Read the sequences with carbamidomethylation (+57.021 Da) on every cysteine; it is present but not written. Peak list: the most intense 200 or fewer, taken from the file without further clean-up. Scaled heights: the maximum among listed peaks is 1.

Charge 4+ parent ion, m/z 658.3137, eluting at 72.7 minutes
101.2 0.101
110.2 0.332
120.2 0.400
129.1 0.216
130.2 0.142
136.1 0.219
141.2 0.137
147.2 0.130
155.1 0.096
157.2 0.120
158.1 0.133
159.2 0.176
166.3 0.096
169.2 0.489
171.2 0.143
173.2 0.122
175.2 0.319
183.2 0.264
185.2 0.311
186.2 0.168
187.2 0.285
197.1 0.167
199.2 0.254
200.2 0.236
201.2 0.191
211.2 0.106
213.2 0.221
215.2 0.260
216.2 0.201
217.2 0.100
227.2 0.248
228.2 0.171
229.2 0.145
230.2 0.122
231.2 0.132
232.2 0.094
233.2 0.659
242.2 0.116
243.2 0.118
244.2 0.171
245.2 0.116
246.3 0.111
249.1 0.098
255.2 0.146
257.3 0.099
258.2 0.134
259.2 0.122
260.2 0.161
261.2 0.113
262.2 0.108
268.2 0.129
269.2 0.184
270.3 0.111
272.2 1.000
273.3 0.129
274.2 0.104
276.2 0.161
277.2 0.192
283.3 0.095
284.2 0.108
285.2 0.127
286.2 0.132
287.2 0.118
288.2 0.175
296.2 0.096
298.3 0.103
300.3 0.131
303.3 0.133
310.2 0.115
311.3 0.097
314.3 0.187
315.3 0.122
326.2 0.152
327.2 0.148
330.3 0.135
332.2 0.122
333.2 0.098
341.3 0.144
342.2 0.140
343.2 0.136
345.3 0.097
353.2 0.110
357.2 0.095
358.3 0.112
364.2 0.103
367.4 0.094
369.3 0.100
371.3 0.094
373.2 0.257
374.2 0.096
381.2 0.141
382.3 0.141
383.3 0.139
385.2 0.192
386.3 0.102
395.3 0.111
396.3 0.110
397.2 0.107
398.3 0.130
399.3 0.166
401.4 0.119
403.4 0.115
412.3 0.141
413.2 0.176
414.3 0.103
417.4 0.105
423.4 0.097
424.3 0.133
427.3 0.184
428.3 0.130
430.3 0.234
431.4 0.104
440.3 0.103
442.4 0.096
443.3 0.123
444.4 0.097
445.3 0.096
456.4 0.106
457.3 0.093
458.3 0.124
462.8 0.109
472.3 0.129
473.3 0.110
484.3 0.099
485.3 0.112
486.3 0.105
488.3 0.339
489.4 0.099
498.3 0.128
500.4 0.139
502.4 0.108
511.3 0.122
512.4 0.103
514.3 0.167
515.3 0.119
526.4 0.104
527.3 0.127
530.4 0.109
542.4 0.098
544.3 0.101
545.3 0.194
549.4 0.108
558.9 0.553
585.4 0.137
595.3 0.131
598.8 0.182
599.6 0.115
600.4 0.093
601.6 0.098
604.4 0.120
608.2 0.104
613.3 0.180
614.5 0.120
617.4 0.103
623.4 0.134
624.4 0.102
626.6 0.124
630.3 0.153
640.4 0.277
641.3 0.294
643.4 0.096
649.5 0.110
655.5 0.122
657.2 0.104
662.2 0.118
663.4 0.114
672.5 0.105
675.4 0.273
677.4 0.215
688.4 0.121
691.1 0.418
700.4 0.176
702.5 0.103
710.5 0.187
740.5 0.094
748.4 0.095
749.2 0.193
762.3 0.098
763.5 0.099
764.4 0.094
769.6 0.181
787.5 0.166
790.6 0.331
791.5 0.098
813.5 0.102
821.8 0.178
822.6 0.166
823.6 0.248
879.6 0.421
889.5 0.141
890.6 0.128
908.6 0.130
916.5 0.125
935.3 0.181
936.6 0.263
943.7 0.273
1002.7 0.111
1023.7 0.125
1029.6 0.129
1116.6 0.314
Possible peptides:
  M(+15.99)IAEM(+15.99)HQDFDALNILRPDSEPR, 99%
Chemical formula: C111H176N32O38S2
Precursor mass error: -0.3 ppm
Intensity explained: 15%
Cleavages seen: 10 of 21
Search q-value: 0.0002
Ion assignments: y1 +R 175.2; y2 +P 272.2; y3 +E 401.4; y4 +S 488.3; y6 +PD 700.4; y12++ 691.1; y15++ +DFD 879.6; y16++ +Q 943.7; b3 +M(+15.99)IA 332.2; b5 +EM(+15.99) 608.2; a2 233.2; immonium H 110.2; immonium F 120.2; y4 M+1 489.4

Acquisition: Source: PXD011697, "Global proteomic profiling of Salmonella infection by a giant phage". Taxon: Salmonella phage SPN3US. Recorded for this sample: material: cells; medium: M9CA medium with glucose. Digestion was done with trypsin. Instrument used: Orbitrap Fusion Lumos. Low-resolution MS/MS; allow 0.5 m/z on fragment masses.